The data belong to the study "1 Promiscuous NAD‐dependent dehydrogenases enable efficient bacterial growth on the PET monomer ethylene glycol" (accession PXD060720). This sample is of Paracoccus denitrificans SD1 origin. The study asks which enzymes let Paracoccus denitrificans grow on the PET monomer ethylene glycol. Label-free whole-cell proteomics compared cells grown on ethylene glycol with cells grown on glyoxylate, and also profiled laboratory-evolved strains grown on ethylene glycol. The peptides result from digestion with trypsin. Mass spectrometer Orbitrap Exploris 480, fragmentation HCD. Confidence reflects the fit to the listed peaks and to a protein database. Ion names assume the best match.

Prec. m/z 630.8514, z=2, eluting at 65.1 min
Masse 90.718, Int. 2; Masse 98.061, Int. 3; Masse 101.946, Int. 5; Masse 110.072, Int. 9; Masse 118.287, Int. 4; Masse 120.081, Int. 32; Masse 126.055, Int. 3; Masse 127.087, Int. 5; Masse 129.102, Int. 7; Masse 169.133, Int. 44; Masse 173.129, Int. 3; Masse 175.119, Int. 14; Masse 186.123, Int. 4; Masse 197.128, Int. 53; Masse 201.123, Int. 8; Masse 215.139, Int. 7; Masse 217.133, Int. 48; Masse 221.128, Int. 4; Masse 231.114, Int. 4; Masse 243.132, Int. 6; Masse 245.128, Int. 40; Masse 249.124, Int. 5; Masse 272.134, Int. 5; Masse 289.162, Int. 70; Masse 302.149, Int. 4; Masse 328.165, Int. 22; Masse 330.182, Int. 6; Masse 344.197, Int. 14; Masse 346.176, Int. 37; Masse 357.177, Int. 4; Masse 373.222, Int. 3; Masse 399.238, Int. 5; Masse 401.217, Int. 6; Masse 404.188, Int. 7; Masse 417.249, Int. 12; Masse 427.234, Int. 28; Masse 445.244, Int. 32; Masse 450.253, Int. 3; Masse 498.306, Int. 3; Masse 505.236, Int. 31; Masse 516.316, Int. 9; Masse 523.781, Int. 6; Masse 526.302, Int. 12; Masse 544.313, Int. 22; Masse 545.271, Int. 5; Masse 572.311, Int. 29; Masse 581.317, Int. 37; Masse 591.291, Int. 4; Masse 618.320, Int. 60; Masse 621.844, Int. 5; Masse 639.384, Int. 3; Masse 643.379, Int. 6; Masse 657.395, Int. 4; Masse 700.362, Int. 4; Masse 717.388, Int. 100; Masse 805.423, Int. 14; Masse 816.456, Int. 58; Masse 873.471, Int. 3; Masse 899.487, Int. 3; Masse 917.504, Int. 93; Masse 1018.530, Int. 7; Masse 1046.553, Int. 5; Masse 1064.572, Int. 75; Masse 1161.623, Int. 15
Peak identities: {"y1": 175.119, "y2": 289.162, "y3": 404.188, "y4": 505.236, "y5": 618.320, "y6": 717.388, "y7": 816.456, "y8": 917.504, "y9": 1064.572, "y10": 1161.623, "y10++": 581.317, "b2": 197.128, "b3": 344.197, "b4": 445.244, "b5": 544.313, "b6": 643.379, "y2-NH3": 272.134, "y6-NH3": 700.362, "y8-H2O": 899.487, "y8-H2O++": 450.253, "y9-H2O": 1046.553, "y9-H2O++": 523.781, "y10-H2O++": 572.311, "b4-H2O": 427.234, "b5-H2O": 526.302, "a2": 169.133, "a4": 417.249, "a5": 516.316, "p-H2O++": 621.844, "TV-CO internal": 173.129, "TV internal": 201.123, "LT internal": 215.139, "PF-CO internal": 217.133, "FT-CO internal": 221.128, "FT-H2O internal": 231.114, "PF internal": 245.128, "FT internal": 249.124, "PFT-H2O internal": 328.165, "PFT internal": 346.176, "PFTVVL internal": 657.395, "F immonium": 120.081}
Top candidate: VPFTVVLTDNR
ID confidence: secure, 99%
PTMs: none | Chemical formula: C57H93N15O17 | Calculated mass: 1259.6874 Da | Mass error: +0.7 ppm | Backbone bonds with an ion: 10 of 10 | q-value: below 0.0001 | From protein: 3D-(3,5/4)-trihydroxycyclohexane-1,2-dione hydrolase (Pden_1675, A1B2M8) | Location: 481-491 | Species: Paracoccus denitrificans
Another precursor seems to contribute: LENVTIDMLGR/2 at m/z 630.83, with b2 243.132, b3 357.177, y5 591.291, y7 805.423, y9 1018.530